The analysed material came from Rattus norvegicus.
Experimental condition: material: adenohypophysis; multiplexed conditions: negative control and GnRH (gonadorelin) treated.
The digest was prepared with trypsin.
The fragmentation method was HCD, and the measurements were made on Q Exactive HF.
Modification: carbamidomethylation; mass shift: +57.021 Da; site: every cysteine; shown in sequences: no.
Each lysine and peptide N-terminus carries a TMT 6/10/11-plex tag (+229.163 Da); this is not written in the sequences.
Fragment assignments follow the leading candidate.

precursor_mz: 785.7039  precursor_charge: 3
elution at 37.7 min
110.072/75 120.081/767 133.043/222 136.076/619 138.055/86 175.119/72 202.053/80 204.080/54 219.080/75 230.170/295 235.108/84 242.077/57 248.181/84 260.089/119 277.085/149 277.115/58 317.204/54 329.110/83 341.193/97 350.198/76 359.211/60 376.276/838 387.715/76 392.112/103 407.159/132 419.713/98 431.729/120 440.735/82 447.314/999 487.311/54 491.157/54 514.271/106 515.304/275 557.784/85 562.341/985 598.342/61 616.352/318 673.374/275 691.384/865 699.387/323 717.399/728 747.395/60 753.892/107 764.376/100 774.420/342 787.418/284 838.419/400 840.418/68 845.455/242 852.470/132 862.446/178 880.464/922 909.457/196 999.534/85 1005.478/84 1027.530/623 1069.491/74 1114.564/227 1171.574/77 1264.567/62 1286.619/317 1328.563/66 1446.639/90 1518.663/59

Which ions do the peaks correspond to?
* 376.276 = y1 +K
* 447.314 = y2 +A
* 562.341 = y3 +D
* 691.384 = y4 +E
* 838.419 = y5 +M[Oxidation]
* 419.713 = y5++
* 909.457 = y6 +A
* 1069.491 = y7 +C
* 1328.563 = y10 +SGD
* 359.211 = b1 +E
* 515.304 = b3 +GV
* 616.352 = b4 +T
* 717.399 = b5 +T
* 880.464 = b6 +Y
* 1027.530 = b7 +F
* 1114.564 = b8 +S
* 1286.619 = b10 +GD
* 1446.639 = b11 +C
* 673.374 = y4-H2O
* 774.420 = y5-CH4SO
* 387.715 = y5-CH4SO++
* 845.455 = y6-CH4SO
* 1264.567 = y10-CH4SO
* 598.342 = b4-H2O
* 699.387 = b5-H2O
* 862.446 = b6-H2O
* 487.311 = a3
* 852.470 = a6
* 999.534 = a7
* 219.080 = int(AM[Oxidation])
* 235.108 = int(FS)
* 242.077 = int(SGD-H2O)
* 260.089 = int(SGD)
* 277.085 = int(M[Oxidation]E)
* 392.112 = int(M[Oxidation]ED)
* 407.159 = int(FSGD)
* 120.081 = F immonium
* 133.043 = C(cam) immonium
* 136.076 = Y immonium
* 230.170 = tag ion

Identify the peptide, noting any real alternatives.
  EGVTTYFSGDCAM[Oxidation]EDAK - 99%

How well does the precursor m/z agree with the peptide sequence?
With a calculated m/z of 785.7010, the error comes to +3.7 ppm.